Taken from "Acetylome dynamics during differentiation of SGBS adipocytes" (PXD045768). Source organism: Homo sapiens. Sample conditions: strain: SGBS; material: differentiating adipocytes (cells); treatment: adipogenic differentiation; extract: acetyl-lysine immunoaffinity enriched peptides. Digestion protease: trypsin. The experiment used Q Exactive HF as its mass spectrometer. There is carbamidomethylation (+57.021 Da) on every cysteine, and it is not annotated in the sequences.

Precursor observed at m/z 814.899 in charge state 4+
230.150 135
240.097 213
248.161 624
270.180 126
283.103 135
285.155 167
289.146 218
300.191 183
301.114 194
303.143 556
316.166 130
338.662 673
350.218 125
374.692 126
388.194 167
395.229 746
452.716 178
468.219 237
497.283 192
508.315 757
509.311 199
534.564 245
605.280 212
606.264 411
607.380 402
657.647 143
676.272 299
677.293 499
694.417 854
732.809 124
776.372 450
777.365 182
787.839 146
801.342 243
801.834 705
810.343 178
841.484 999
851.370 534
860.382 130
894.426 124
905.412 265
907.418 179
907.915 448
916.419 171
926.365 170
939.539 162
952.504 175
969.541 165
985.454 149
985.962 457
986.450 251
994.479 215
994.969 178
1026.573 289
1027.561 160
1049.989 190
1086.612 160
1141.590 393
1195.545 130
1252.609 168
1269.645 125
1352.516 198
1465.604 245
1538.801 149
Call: QQTQHAVEGDCDIHVLK[Formyl]QDGQFSVLFTK - tentative
Neutral mass: 3255.567 Da
Assignments: 230.150 (y2-H2O), 240.097 (b2-NH3), 248.161 (y2), 270.180 (int LK[Formyl]), 285.155 (int K[Formyl]Q), 300.191 (int SVL), 301.114 (int QDG), 303.143 (b5-H2O 2+), 338.662 (b6-H2O 2+), 350.218 (int IHV), 388.194 (b7-H2O 2+), 395.229 (y3), 452.716 (b8-H2O 2+), 468.219 (b4-H2O), 508.315 (y4), 605.280 (b5-H2O), 606.264 (b5-NH3), 607.380 (y5), 676.272 (b12-H2O 2+), 677.293 (b6-NH3), 694.417 (y6), 732.809 (b13-H2O 2+), 776.372 (b7-NH3), 801.342 (b14-H2O 2+), 801.834 (b14-NH3 2+), 810.343 (b14 2+), 841.484 (y7), 851.370 (b15-NH3 2+), 905.412 (b8-NH3), 907.418 (b16-H2O 2+), 907.915 (b16-NH3 2+), 916.419 (b16 2+), 952.504 (y8-NH3), 969.541 (y8), 985.454 (b17-H2O 2+), 985.962 (b17-NH3 2+), 994.479 (b17 2+), 1026.573 (y9), 1049.989 (b18-NH3 2+), 1141.590 (y10), 1252.609 (y11-NH3), 1269.645 (y11), 1352.516 (b12-NH3), 1465.604 (b13-NH3), 1538.801 (y13)